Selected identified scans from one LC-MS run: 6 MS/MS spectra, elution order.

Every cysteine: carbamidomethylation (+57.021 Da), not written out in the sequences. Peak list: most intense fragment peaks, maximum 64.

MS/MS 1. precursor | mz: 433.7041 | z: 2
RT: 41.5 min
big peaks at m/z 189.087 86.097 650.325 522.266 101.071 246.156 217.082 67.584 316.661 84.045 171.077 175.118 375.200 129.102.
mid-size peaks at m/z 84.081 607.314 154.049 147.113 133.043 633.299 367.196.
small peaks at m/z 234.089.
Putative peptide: SEQFEAR
Reliability: secure
Molecular formula: C36H55N11O14 | Intensity explained: 65% | Protein's organism: Pseudomonas putida | Residues the ladder does not order: S1-E2
Identified fragments:
* 84.045 = imm. E-18
* 101.071 = imm. Q
* 175.118 = y1
* 189.087 = a2
* 217.082 = b2
* 246.156 = y2
* 316.661 = y5-18^2+
* 375.200 = y3
* 522.266 = y4
* 633.299 = y5-17
* 650.325 = y5

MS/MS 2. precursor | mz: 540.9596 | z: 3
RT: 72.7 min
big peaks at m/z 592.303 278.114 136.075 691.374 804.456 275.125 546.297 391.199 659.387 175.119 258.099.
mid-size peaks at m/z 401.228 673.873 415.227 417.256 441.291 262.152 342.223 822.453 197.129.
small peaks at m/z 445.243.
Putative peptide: HHPVISQYLEGGKR
Reliability: probable
Molecular formula: C72H113N23O20 | Intensity explained: 38% | Protein's organism: Pseudomonas putida | Residues the ladder does not order: P3-Q7, G11-K13
Identified fragments:
* 136.075 = imm. Y
* 175.119 = y1
* 275.125 = b2
* 342.223 = y3-18
* 417.256 = y4
* 546.297 = y5
* 659.387 = y6
* 673.873 = y12^2+
* 822.453 = y7
Probably mixed in: YNLVTSQTR (2+), giving b2 278.114, b3 391.199, y5 592.303, y6 691.374, y7 804.456

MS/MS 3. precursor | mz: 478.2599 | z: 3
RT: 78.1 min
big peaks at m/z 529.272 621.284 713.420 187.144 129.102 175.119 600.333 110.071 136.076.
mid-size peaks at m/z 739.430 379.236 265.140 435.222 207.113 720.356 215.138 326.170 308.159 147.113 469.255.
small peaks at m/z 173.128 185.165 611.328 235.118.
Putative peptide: KGETLALVGESGSGK
Reliability: probable
Molecular formula: C60H105N17O23 | Intensity explained: 34% | Protein's organism: Pseudomonas putida | Residues the ladder does not order: K1-A6, G9-E10, S11-G14
Identified fragments:
* 129.102 = y1-18
* 147.113 = y1
* 435.222 = y5
* 600.333 = b6
* 621.284 = y7
* 713.420 = b7
* 720.356 = y8

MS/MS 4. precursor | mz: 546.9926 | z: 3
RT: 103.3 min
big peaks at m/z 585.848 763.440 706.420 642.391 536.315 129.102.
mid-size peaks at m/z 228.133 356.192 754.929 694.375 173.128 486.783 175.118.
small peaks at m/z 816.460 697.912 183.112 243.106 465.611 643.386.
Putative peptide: INQLVVRPTLQTTR
Reliability: secure
Molecular formula: C71H127N23O21 | Intensity explained: 90% | Protein's organism: Pseudomonas putida | Residues the ladder does not order: P8-T13
Identified fragments:
* 175.118 = y1
* 228.133 = b2
* 243.106 = NQ internal
* 356.192 = b3
* 486.783 = y8^2+
* 536.315 = y9^2+
* 585.848 = y10^2+
* 642.391 = y11^2+
* 697.912 = y12-17^2+
* 706.420 = y12^2+
* 754.929 = y13-17^2+
* 763.440 = y13^2+
* 816.460 = y7

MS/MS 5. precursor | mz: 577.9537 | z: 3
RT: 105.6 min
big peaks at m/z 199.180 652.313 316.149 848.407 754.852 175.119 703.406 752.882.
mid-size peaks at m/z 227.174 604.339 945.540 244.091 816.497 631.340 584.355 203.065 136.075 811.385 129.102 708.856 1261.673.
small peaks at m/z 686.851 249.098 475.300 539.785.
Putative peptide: SDLIGGAGNVSLDDKDR
Reliability: probable
Molecular formula: C70H118N22O29 | Intensity explained: 35% | Protein's organism: Pseudomonas putida | Residues the ladder does not order: S1-D2, G5-V10, S11-D16
Identified fragments:
* 175.119 = y1
* 203.065 = b2
* 316.149 = b3
* 652.313 = y13^2+
* 708.856 = y14^2+
* 848.407 = y7

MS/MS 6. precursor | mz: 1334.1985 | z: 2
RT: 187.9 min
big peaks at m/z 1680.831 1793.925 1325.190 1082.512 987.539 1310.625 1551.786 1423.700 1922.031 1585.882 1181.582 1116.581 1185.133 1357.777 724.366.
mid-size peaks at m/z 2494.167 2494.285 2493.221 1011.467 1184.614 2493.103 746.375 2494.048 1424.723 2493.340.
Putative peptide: VAEGEFLKIEKLEVATGESVTFDR
Reliability: probable
Molecular formula: C119H191N29O40 | Intensity explained: 88% | Protein's organism: Pseudomonas putida | Residues the ladder does not order: V1-E3, G4-L7, T16-E18, S19-R24
Identified fragments:
* 724.366 = y6
* 746.375 = b7
* 987.539 = b9
* 1011.467 = y9
* 1082.512 = y10
* 1116.581 = b10
* 1181.582 = y11
* 1184.614 = y21^2+
* 1310.625 = y12
* 1325.190 = p-18^2+
* 1357.777 = b12
* 1423.700 = y13
* 1551.786 = y14
* 1585.882 = b14
* 1680.831 = y15
* 1793.925 = y16
* 1922.031 = y17

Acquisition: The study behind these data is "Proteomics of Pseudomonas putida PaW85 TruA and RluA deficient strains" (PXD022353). The specimen is from Pseudomonas putida KT2440. Sample conditions: strain: PaW85 (KT2440 isogenic); material: whole cells; genotype: truA deletion; medium: M9 glucose + casamino acids; time: mid-log phase. The proteins underwent trypsin digestion. MS instrument: LTQ Orbitrap XL.